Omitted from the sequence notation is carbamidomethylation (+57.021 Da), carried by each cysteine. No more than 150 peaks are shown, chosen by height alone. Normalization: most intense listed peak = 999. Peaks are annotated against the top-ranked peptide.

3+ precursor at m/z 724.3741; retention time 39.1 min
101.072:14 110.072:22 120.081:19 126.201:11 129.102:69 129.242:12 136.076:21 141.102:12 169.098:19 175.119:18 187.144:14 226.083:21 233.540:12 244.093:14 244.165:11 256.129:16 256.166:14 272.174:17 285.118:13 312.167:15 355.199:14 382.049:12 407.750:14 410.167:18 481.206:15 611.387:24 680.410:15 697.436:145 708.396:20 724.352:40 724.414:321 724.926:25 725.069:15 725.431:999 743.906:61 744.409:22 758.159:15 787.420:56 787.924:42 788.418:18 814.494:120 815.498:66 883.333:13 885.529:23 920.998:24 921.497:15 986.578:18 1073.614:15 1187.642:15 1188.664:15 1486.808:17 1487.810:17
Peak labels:
120.08 → imm. F
141.10 → internal PA-CO
169.10 → internal PA
175.12 → y1
226.08 → b2-H2O
244.09 → b2
256.13 → internal SPA
272.17 → y2
355.20 → internal SPAV
407.75 → y7^2
410.17 → b4-H2O
481.21 → b5-H2O
743.91 → y14^2
744.41 → y14^2 M+1
787.42 → y15^2
787.92 → y15^2 M+1
814.49 → y7
815.50 → y7 M+1
885.53 → y8
921.00 → y18^2
921.50 → y18^2 M+1
986.58 → y9
1073.61 → y10
1187.64 → y11
1486.81 → y14
1487.81 → y14 M+1
ID: ENSPAVSPTTNSTAPFGLKPR
Posterior probability: 0.99
Formula: C94H151N27O32
Mass error: -0.6 ppm
Intensity explained: 27%
Bonds covered: 11 of 20
Protein: Leucine-rich repeat and calponin homology domain-containing protein 1 (LRCH1, Q9Y2L9)
Position in protein: 530-550
Order not shown by the fragments: E1-N2, P4-V6, P8-T10, P15-K19

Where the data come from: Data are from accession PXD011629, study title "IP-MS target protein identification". Recorded for this sample: material: SDS-PAGE gel band of immunoprecipitate; treatment: immunoprecipitation with monoclonal antibody; extract: antibody pull-down, in-gel digest. enzyme=trypsin. The fragmentation method was HCD.